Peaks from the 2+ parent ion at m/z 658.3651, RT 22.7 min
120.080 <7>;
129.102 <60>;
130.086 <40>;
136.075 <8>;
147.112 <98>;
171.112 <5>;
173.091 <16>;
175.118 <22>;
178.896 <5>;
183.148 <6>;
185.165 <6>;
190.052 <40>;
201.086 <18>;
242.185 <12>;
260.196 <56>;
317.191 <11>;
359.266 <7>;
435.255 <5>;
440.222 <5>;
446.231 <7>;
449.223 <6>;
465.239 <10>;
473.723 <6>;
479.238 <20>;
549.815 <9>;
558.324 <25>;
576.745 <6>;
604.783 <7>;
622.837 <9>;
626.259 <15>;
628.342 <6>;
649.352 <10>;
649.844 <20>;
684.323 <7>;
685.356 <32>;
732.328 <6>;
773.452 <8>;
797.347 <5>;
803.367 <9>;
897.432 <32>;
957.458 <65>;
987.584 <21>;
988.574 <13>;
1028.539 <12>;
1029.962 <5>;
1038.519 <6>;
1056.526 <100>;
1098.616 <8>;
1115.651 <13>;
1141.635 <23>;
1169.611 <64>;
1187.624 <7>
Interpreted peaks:
y(1) +K: 147.112
y(2) +L: 260.196
y(3) +V: 359.266
y(6) +REE: 773.452
y(8) +TL: 987.584
y(9) +Q: 1115.651
y(9)^2: 558.324
y(10)^2 +E: 622.837
b(2) +AE: 201.086
b(8): 957.458
b(8)^2: 479.238
b(9) +V: 1056.526
b(10) +L: 1169.611
y(1)-H2O: 129.102
y(1)-NH3: 130.086
y(2)-H2O: 242.185
y(7)-NH3^2: 435.255
y(9)-NH3: 1098.616
y(9)-NH3^2: 549.815
b(9)-H2O: 1038.519
a(2): 173.091
a(9): 1028.539
p-H2O^2: 649.352
p-NH3^2: 649.844
Peptide: AEQTLREEVLK [high]
Molecular formula: C56H98N16O20; Calculated mass: 1314.7143 Da; Share of listed intensity explained: 69%; Bonds covered: 7 of 10; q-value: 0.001; Protein's organism: Caenorhabditis elegans; Observed mass: 1314.716 Da

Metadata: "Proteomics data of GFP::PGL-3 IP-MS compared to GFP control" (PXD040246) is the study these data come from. In terms of species, the sample is from Caenorhabditis elegans. Proteolysis: trypsin. Instrument and fragmentation method: Orbitrap Exploris 480, HCD.